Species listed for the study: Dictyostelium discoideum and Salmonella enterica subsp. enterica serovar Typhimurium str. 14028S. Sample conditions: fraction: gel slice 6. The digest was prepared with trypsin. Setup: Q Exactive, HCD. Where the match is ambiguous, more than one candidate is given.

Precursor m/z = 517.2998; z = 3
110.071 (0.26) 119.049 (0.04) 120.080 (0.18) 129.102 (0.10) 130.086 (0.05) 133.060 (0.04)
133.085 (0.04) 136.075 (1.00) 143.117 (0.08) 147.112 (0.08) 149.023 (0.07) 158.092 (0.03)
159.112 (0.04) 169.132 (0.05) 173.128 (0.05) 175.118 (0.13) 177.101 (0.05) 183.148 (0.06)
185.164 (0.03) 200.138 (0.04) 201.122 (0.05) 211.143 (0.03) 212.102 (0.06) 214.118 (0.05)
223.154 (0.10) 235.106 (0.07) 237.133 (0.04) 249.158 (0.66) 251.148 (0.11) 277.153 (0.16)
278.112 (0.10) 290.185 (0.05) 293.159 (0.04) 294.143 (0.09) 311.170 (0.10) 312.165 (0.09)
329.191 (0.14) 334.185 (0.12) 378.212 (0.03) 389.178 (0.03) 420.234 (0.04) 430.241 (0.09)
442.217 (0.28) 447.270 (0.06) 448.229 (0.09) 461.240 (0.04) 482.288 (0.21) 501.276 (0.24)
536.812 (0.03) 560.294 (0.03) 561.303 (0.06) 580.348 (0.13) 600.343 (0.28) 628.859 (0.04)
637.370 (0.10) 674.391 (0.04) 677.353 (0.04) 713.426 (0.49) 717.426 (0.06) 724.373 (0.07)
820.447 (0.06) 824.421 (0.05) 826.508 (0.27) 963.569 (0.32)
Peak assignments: y1 +R (175.12); y3 +PG (329.19); y4 +T (430.24); y5 +A (501.28); y6 +V (600.34); y7 +L (713.43); y8 +I (826.51); y9 +H (963.57); y9++ (482.29); y11++ +PV (580.35); y12++ +N (637.37); b2 +LY (277.15); b6 (724.37); y1-NH3 (158.09); y3-NH3 (312.17); y12-NH3++ (628.86); a2 (249.16); internal NP (212.10); internal HI-CO (223.15); internal VH (237.13); internal HI (251.15); internal YN (278.11); internal NPV (311.17); internal PVH (334.19); internal PVHI (447.27); internal NPVH (448.23); Imm-H (110.07); Imm-Y (136.08)
Proposed sequence: LYNPVHILVATPGR (99%)
Modified residues: none
Molecular formula: C72H116N20O18
Calculated monoisotopic mass: 1548.8776 Da
Share of listed intensity explained: 71%
Bond coverage: 10 of 13
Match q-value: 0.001
From protein: Probable ATP-dependent RNA helicase ddx6 (ddx6, Q54E49)
Protein positions: 164-177
Precursor neutral mass: 1548.878 Da
Residues whose order the peaks leave open: L1-Y2, P4-V5, P12-G13